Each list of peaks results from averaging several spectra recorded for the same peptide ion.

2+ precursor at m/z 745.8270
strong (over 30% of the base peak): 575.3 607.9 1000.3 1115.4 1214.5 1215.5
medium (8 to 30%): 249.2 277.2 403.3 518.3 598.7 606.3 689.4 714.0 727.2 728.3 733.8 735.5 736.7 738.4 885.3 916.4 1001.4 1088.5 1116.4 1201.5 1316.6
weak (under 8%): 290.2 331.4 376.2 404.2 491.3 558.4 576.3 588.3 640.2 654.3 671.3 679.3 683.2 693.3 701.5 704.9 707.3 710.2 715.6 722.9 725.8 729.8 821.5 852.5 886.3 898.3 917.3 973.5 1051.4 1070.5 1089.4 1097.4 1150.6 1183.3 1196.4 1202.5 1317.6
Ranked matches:
1. IYVDDM(+15.99)YGDIDR - 99%
Modifications: oxidation on M6; Elemental formula: C64H95N15O24S; Calculated monoisotopic mass: 1489.6395 Da; Share of listed intensity explained: 78%; Backbone bonds with an ion: 11 of 11; Organism: Schizosaccharomyces pombe; Residues whose order the peaks leave open: none
Fragment ions:
| m/z | ion |
|---|---|
| 249.2 | a2 |
| 277.2 | b2 |
| 290.2 | y2 |
| 376.2 | b3 |
| 403.3 | y3 |
| 404.2 | y3 isotope |
| 491.3 | b4 |
| 518.3 | y4 |
| 575.3 | y5 |
| 576.3 | y5 isotope |
| 588.3 | b5-H2O |
| 606.3 | b5 |
| 607.9 | y10 2+ |
| 689.4 | y11 2+ |
| 736.7 | p-H2O 2+ |
| 738.4 | y6 |
| 885.3 | y7 |
| 886.3 | y7 isotope |
| 898.3 | b7-H2O |
| 916.4 | b7 |
| 917.3 | b7 isotope |
| 973.5 | b8 |
| 1000.3 | y8 |
| 1001.4 | y8 isotope |
| 1070.5 | b9-H2O |
| 1088.5 | b9 |
| 1089.4 | b9 isotope |
| 1097.4 | y9-H2O |
| 1115.4 | y9 |
| 1116.4 | y9 isotope |
| 1201.5 | b10 |
| 1202.5 | b10 isotope |
| 1214.5 | y10 |
| 1215.5 | y10 isotope |
| 1316.6 | b11 |
| 1317.6 | b11 isotope |

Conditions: The analysed material came from Schizosaccharomyces pombe. Fragmentation: CID. Fragment m/z values are accurate only to about 0.5.